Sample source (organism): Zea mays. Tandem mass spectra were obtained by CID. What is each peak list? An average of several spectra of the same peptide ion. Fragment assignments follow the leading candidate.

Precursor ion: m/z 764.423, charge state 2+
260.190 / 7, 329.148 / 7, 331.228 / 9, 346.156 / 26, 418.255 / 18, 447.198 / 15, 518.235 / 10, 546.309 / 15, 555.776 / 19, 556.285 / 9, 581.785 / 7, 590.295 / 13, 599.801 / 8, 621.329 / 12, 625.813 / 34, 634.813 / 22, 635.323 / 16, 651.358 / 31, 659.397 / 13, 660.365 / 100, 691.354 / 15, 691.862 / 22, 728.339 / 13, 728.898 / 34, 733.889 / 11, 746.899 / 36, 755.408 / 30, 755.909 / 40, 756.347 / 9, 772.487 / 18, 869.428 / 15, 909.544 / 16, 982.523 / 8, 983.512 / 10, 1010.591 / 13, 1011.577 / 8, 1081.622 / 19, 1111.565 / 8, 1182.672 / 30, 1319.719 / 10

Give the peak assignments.
260.190 = y2, 331.228 = y3, 346.156 = b3, 418.255 = y4, 447.198 = b4, 518.235 = b5, 546.309 = y5, 555.776 = b10++, 556.285 = b10++ M+1, 590.295 = b11-H2O++, 625.813 = b12-H2O++, 634.813 = b12++, 635.323 = b12++ M+1, 651.358 = y12-H2O++, 659.397 = y6, 660.365 = y12++, 691.354 = b13++, 691.862 = b13++ M+1, 728.339 = a7, 728.898 = y13++, 755.408 = precursor-H2O++, 755.909 = precursor-NH3++, 756.347 = b7, 772.487 = y7, 869.428 = b8, 909.544 = y8, 982.523 = b9, 1010.591 = y9, 1011.577 = y9 M+1, 1081.622 = y10, 1182.672 = y11, 1319.719 = y12

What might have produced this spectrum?
AHHTATHLLQSALK 99%

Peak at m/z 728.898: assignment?
That peak, m/z 728.898, is y13++: the last 13 residues (HHTATHLLQSALK), charge 2+.

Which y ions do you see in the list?
y2, y3, y4, y5, y6, y7, y8, y9, y10, y11, y12 and y13.